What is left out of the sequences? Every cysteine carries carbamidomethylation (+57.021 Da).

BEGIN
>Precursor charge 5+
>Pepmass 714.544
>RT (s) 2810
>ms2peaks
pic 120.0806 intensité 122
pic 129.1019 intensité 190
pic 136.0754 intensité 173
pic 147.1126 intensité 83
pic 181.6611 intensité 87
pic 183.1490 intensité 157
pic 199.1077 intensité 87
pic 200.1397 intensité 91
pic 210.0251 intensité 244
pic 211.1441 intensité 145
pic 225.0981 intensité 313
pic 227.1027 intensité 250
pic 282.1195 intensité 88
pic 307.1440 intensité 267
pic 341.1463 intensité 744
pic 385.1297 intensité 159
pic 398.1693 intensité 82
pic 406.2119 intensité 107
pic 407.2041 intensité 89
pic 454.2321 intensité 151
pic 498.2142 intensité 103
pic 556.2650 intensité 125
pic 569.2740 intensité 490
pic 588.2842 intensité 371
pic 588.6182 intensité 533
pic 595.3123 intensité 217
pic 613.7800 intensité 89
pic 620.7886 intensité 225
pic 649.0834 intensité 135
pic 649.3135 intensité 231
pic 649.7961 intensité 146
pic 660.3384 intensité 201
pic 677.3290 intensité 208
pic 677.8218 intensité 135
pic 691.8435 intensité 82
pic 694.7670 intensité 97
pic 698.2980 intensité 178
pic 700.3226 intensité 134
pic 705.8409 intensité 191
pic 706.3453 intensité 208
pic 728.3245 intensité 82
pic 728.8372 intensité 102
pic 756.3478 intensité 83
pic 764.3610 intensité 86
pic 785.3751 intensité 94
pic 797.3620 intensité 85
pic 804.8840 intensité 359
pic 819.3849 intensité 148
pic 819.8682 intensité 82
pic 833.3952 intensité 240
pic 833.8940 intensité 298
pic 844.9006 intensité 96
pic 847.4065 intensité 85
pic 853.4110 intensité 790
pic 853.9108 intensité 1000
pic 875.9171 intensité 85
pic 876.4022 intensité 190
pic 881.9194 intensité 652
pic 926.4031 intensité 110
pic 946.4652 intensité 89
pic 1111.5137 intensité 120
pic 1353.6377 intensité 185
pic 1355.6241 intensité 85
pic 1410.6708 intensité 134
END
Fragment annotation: no assignments
ID: not identified
Precursor neutral mass: 3567.684 Da

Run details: The material is from Mus musculus. Sample details: material: keratinocytes; genotype: Cre-inducible TurboID-MAP3K1 transgenic. Digestion enzyme: trypsin. Fragment spectra were generated by HCD and measured on Orbitrap Eclipse.